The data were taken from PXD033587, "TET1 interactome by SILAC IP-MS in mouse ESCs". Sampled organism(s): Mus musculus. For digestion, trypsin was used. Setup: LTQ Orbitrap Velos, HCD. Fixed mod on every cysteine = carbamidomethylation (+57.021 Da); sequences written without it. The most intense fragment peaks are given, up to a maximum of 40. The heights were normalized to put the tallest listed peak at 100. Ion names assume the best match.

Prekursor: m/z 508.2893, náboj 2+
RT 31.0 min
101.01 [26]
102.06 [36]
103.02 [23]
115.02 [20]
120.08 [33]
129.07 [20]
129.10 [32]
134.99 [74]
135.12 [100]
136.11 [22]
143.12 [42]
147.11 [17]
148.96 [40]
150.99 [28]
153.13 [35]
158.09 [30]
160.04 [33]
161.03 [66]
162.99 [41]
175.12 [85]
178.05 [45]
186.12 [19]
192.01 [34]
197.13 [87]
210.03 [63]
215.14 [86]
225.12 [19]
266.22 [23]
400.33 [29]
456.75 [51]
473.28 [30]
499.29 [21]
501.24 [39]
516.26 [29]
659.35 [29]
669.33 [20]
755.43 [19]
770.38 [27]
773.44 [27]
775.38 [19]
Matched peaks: y1 = 153.13, y2 = 266.22, y3 = 400.33, y6 = 773.44, y1-H2O = 135.12, y1-NH3 = 136.11, y6-H2O = 755.43, b2-H2O = 225.12, a1 = 102.06, a2 = 215.14, precursor-H2O^2 = 499.29
Best match: EIEEDK[Label:13C(6)]LK[Label:13C(6)]
Chance of being right: 0.80